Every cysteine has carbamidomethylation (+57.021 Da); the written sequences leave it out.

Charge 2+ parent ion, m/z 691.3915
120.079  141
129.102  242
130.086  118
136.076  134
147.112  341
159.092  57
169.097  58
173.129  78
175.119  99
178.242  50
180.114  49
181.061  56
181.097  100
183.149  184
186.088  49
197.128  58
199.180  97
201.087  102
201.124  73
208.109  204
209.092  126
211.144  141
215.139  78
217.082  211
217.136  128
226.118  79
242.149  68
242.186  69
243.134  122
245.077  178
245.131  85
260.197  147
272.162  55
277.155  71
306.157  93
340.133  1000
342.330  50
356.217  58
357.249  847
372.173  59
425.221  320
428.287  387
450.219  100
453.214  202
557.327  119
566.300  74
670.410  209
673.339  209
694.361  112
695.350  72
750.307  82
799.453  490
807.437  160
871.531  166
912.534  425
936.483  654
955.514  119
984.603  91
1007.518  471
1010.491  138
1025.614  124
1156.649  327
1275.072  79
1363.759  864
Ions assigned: y1 +K = 147.112 | y2 +L = 260.197 | y3 +P = 357.249 | y4 +A = 428.287 | y5 +E = 557.327 | y6 +L = 670.410 | y7 +E = 799.453 | y8 +L = 912.534 | y9 +L = 1025.614 | y10 +M = 1156.649 | b2 +QP = 226.118 | y1-18 = 129.102 | y1-17 = 130.086 | y2-18 = 242.186 | b2-18 = 208.109 | b2-17 = 209.092 | b3-17 = 340.133 | b4-17 = 453.214 | b5-17 = 566.300 | b6-18 = 694.361 | b6-17 = 695.350 | b7-18 = 807.437 | b8-18 = 936.483 | b9-18 = 1007.518 | int. AP = 169.097 | int. PL-28 = 183.149 | int. EA = 201.087 | int. PL = 211.144 | int. LE-28 = 215.139 | int. ML-28 = 217.136 | int. LE = 243.134 | int. ML = 245.131 | int. LLE = 356.217 | int. ELE = 372.173
Top hit: QPMLLELEAPLK (confident, 99%)
Elemental formula: C63H108N14O18S; Matched intensity: 67%; Cleavages seen: 10 of 11; Observed mass: 1380.768 Da

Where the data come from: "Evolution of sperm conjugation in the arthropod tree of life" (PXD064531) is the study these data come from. Sample details: organism: Cuerna striata; material: spermatostyles (pooled from several males); extract: SDS-PAGE gel slice, in-gel tryptic digest; fraction: gel slice 3. The proteins underwent trypsin digestion. The spectra were recorded on Orbitrap Fusion Lumos.